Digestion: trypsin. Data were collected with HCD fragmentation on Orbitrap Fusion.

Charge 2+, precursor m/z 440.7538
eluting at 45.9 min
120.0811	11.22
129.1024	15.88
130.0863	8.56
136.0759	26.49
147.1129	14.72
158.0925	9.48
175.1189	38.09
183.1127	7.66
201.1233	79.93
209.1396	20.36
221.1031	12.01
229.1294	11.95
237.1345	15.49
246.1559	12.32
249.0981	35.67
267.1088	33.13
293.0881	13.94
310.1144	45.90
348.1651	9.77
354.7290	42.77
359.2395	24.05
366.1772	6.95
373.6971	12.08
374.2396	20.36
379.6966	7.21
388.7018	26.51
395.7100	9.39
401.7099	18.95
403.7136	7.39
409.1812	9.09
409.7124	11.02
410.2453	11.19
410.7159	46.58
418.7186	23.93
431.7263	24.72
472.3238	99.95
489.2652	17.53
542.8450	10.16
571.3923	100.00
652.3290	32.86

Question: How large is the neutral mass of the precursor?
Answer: The value is 879.493 Da, the product of (m/z − 1.00728) and 2.

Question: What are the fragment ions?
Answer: y1 +R at 175.1189, y2 +A at 246.1559, y3 +L at 359.2395, y4 +L at 472.3238, y5 +V at 571.3923, y6²⁺ +H at 354.7290, b2 +[+43.0058]-EH at 310.1144, b3 +V at 409.1812, y1-NH3 at 158.0925, y2-NH3 at 229.1294

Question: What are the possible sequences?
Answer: [+43.0058]-EHVLLAR
Est. probability: 0.90
Alternatives: -

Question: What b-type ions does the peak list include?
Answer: b2 and b3.

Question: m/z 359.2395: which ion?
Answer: It is y3 at m/z 359.2395: the last 3 residues (LAR), charge 1+.

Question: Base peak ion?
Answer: The ion observed at m/z 571.3923 is y5. It represents the last 5 residues (VLLAR), charge 1+.